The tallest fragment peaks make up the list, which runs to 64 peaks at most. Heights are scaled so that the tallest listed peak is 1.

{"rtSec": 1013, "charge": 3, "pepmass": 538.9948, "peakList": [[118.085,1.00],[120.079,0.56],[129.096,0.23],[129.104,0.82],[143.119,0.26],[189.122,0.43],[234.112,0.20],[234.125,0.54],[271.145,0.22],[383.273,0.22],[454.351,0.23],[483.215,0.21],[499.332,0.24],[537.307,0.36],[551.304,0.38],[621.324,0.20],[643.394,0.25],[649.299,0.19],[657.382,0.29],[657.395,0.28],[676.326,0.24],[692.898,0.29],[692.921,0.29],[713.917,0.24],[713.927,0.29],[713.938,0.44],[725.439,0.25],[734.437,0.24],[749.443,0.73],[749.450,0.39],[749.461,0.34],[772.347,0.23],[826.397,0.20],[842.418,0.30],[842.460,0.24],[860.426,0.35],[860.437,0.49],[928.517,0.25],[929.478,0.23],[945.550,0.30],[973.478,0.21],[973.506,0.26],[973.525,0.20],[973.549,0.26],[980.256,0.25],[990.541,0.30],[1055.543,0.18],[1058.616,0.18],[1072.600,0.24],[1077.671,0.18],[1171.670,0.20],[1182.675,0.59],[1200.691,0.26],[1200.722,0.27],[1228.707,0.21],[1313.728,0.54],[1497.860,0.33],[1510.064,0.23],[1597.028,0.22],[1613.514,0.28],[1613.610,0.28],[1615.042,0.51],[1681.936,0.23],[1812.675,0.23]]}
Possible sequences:
  NFERNKAIKVIIAV (0.99)
PTMs: none | Formula: C74H127N21O19 | Calculated mass: 1613.9617 Da | Bond coverage: 7 of 13 | Protein: C-C chemokine receptor type 7 (CCR7, P32248) | Location: 255-268
Annotation: [(118.085, "y1"), (120.079, "Imm-F"), (189.122, "y2"), (234.125, "a2"), (551.304, "b9^2"), (657.382, "b11^2"), (713.927, "b12^2"), (749.450, "b13^2"), (772.347, "b6-NH3"), (842.418, "b7-H2O"), (860.437, "b7"), (973.525, "b8"), (1182.675, "b10-H2O"), (1200.691, "b10"), (1313.728, "b11"), (1497.860, "b13")]

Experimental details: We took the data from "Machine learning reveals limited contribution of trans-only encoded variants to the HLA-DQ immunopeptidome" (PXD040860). Sample source (organism): Homo sapiens. Which protease was used? None; the peptides were measured undigested. Run on TripleTOF 5600.